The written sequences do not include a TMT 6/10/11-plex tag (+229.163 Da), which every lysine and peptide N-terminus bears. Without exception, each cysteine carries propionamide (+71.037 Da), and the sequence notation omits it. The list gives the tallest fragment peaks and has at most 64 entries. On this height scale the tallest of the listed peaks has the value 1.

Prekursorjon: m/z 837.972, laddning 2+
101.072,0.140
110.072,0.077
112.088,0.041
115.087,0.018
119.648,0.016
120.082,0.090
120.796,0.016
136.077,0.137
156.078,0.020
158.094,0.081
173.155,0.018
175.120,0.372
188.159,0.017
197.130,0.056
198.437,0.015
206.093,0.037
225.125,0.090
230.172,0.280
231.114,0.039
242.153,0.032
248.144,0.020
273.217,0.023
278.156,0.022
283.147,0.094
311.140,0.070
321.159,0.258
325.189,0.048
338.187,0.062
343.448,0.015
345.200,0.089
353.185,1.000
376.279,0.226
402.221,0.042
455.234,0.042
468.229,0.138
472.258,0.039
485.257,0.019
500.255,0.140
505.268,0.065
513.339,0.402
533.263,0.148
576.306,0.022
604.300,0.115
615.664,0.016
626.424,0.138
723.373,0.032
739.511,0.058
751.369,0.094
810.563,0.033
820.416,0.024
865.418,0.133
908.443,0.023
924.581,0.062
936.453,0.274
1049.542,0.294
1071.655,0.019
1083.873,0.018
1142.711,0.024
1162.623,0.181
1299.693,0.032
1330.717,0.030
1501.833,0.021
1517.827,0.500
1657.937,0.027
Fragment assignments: 376.279 is y1; 513.339 is y2; 626.424 is y3; 739.511 is y4; 924.581 is y6; 1071.655 is y7; 1142.711 is y8; 345.200 is b1; 402.221 is b2; 533.263 is b3; 604.300 is b4; 751.369 is b5; 865.418 is b6; 936.453 is b7; 1049.542 is b8; 1162.623 is b9; 1299.693 is b10; 505.268 is a3; 576.306 is a4; 723.373 is a5; 110.072 is imm. H; 120.082 is imm. F; 230.172 is whole tag
Proposed peptide: DGMAFNALIHK
Certainty: very high
Next best: nothing close
PTMs: only the fixed ones | Chemical formula: C70[13C]8H125N17[15N]2O19S | Bond coverage: 10 of 10 | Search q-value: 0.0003 | Organism: Mus musculus | Observed mass: 1673.929 Da | Order not fixed by the main ion series: none

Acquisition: Origin (species): Mus musculus. Sample conditions: material: brain myelin; mixed conditions: wild type and FA2H knockout at 6, 13 and 17 months. Protease for the digest: trypsin. The spectra were recorded on LTQ Orbitrap Velos. Fragment m/z values are singly charged equivalents where a charge could be assigned, and as recorded otherwise.